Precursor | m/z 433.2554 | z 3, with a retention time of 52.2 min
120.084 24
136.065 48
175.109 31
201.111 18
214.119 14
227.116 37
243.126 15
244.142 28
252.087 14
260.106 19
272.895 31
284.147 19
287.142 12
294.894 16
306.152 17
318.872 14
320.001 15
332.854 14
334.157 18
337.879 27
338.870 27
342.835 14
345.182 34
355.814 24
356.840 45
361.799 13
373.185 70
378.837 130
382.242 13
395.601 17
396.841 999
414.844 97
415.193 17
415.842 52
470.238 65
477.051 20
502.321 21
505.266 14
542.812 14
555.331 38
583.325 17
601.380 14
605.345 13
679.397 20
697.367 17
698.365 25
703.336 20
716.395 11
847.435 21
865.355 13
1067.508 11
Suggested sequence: SREPLNVELLK (confidence 90%)
PTMs: none
Calculated monoisotopic mass: 1296.7402 Da
Precursor error: +3.2 ppm
Matched intensity: 13%
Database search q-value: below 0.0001
Source protein: biotin--[biotin carboxyl-carrier protein] ligase (Cgl0709, Q8NSG6)
Residues: 27-37
Species: Corynebacterium glutamicum
Fragment annotation: b2-NH3 at 227.116, b2 at 244.142, b3 at 373.185, b4 at 470.238, y4 at 502.321, a5 at 555.331, b5 at 583.325, b6 at 697.367

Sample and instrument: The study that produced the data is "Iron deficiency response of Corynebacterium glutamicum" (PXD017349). The origin of the sample is Corynebacterium glutamicum ATCC 13032. The study examines how the soil bacterium Corynebacterium glutamicum adjusts its proteome to iron limitation during growth in glucose minimal medium. Wild-type cells were grown with regular (36 µM) or low (1 µM) iron in biological triplicates, with technical replicates, and harvested in late exponential phase. They were analysed by shotgun nanoLC-MS/MS and SWATH-MS quantification. Peptides were generated by digestion with trypsin. Tandem mass spectra were obtained on TripleTOF 6600.